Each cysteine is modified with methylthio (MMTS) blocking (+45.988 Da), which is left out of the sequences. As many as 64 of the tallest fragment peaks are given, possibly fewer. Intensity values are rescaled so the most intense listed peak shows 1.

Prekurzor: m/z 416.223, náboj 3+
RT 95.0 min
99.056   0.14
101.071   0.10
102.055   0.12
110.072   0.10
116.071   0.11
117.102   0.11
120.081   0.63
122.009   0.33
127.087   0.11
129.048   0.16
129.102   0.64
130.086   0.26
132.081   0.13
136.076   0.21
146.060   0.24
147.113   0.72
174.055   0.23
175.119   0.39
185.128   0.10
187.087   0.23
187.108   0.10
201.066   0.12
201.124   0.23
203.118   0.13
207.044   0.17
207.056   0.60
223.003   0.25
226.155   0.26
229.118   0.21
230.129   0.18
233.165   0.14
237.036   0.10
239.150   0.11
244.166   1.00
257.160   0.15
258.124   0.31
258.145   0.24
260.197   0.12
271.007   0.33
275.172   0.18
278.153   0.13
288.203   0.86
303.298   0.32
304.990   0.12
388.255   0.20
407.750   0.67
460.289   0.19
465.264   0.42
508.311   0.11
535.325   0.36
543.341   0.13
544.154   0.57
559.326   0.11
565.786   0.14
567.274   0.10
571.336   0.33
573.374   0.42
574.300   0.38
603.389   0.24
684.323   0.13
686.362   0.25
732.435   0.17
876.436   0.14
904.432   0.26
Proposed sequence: VW[Dioxidation]DVRPFAPK
ID confidence: probable, 90%
Mods: dioxidation on W2
Calculated monoisotopic mass: 1245.6506 Da
Share of listed intensity explained: 31%
Bonds covered: 6 of 9
Precursor neutral mass: 1245.647 Da
Labelled peaks:
m/z 244.166: y2
m/z 147.113: y1
m/z 407.750: y7²⁺
m/z 129.102: y1-H2O
m/z 120.081: imm(F)
m/z 465.264: y8²⁺
m/z 574.300: y9²⁺
m/z 130.086: y1-NH3
m/z 226.155: y2-H2O
m/z 565.786: y9-NH3²⁺
m/z 559.326: y5

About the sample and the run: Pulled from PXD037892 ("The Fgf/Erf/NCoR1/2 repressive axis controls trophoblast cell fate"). Sample species: Mus musculus. Conditions of this sample: strain: TSGFP trophoblast stem cell line; material: trophoblast stem cells; genotype: Tbl1x-3xFlag overexpression; treatment: PD0325901; dose: 3 µM; extract: anti-FLAG co-immunoprecipitation of nuclear extract, on-bead digest; method: Q Exactive HF. Proteins were subjected to digestion with trypsin. The fragmentation method was HCD.